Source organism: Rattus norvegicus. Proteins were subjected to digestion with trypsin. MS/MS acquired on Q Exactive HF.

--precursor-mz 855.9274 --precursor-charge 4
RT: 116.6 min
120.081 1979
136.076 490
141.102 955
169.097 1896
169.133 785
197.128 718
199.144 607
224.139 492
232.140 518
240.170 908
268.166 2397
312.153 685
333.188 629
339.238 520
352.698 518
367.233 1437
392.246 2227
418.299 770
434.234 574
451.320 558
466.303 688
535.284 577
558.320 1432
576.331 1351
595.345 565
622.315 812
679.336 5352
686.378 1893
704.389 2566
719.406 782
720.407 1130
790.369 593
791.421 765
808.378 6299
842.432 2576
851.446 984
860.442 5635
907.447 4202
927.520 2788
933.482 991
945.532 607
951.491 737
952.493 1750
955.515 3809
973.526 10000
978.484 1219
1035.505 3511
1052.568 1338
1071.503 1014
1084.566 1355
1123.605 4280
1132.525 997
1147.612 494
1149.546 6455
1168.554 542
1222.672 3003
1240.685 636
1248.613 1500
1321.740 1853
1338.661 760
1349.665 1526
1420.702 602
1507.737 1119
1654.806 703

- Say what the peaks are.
  y2 = 232.140, y3 = 333.188, y4 = 434.234, y5 = 535.284, y6 = 622.315, y7 = 679.336, y8 = 808.378, y9 = 907.447, y10 = 978.484, y11 = 1035.505, y12 = 1149.546, y13 = 1248.613, y14 = 1349.665, y15 = 1420.702, y16 = 1507.737, y17 = 1654.806, b1 = 392.246, b3 = 576.331, b4 = 704.389, b5 = 791.421, b7 = 1071.503, b8 = 1168.554, b10 = 1338.661, y8-H2O = 790.369, y12-NH3 = 1132.525, b3-H2O = 558.320, b4-H2O = 686.378, b6-H3PO4 = 860.442, b7-H3PO4 = 973.526, b10-H3PO4 = 1240.685, PA-CO internal = 141.102, PA internal = 169.097, VV internal = 199.144, PAV internal = 268.166, PAVV internal = 367.233, PAVVV internal = 466.303, PAVVVE internal = 595.345, F immonium = 120.081

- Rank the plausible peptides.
  [TMTpro]-SPSQSS[Phospho]LPAVVVETFSATVNGAVEGSTTTGR (90%) / [TMTpro]-SPSQS[Phospho]SLPAVVVETFSATVNGAVEGSTTTGR (5%)
These differ only in where the modification sits.

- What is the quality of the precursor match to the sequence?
  With a calculated m/z of 855.9268, the error comes to +0.7 ppm.

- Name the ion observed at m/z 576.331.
  The ion at m/z 576.331 is b3, corresponding to the first 3 residues (SPS), charge 1+.